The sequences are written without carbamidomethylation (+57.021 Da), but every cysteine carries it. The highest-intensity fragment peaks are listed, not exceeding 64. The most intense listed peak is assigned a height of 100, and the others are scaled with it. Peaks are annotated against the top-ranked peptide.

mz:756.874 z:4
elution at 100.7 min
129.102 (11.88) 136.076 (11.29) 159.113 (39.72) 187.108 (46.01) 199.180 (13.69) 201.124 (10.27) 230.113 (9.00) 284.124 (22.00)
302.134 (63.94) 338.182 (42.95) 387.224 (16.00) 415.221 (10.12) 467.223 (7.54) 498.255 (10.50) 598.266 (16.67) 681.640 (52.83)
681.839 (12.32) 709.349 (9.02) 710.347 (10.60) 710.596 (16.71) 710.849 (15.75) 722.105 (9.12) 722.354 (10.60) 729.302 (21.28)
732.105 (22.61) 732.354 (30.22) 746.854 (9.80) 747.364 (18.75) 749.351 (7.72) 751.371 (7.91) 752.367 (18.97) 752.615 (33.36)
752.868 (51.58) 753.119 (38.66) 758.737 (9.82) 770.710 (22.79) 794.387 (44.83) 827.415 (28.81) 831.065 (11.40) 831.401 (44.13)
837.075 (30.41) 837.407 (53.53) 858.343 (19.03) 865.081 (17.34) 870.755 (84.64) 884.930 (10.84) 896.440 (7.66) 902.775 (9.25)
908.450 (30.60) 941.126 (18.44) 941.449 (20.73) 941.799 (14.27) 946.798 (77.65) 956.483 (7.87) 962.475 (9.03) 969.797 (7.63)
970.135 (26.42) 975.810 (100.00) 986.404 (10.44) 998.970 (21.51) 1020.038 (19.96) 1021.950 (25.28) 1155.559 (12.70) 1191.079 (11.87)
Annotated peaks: 136.08 (imm. Y), 159.11 (a2), 187.11 (b2), 230.11 (int TQ), 284.12 (b3-H2O), 302.13 (b3), 338.18 (y2), 387.22 (a4), 415.22 (b4), 467.22 (y3), 498.26 (b5-H2O), 598.27 (y4), 710.35 (y24⁴⁺), 710.60 (y24⁴⁺ M+1), 710.85 (y24⁴⁺ M+2), 729.30 (y5), 732.11 (y25⁴⁺), 732.35 (y25⁴⁺ M+1), 752.37 (precursor-H2O⁴⁺), 752.62 (precursor-NH3⁴⁺), 752.87 (precursor-NH3⁴⁺ M+1), 753.12 (precursor-NH3⁴⁺ M+2), 770.71 (y19³⁺), 794.39 (y20³⁺), 827.42 (y13²⁺), 837.08 (y21³⁺), 837.41 (y21³⁺ M+1), 858.34 (y6), 870.76 (y22³⁺), 884.93 (y14²⁺), 896.44 (b24³⁺), 908.45 (y23³⁺), 946.80 (y24³⁺), 975.81 (y25³⁺), 986.40 (y7), 998.97 (y16²⁺), 1020.04 (b19²⁺), 1155.56 (y19²⁺), 1191.08 (y20²⁺)
Sequences that fit:
* VSDLTQAANKNNDALRQAKQEMMEYR: 99%
Calculated monoisotopic mass: 3023.4553 Da
Matched intensity: 74%
From protein: Desmin (DES, P17661)
Observed mass: 3023.467 Da
Order taken from the database: A8-K10, A14-K19, Y25-R26

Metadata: The sample material stems from Homo sapiens. Sample details: material: FFPE prostate tissue; extract: whole cell protein extract; method: super-SILAC spike-in, SAX fractionation, Q Exactive. Peptides were produced with trypsin as the protease. Fragmentation used: HCD.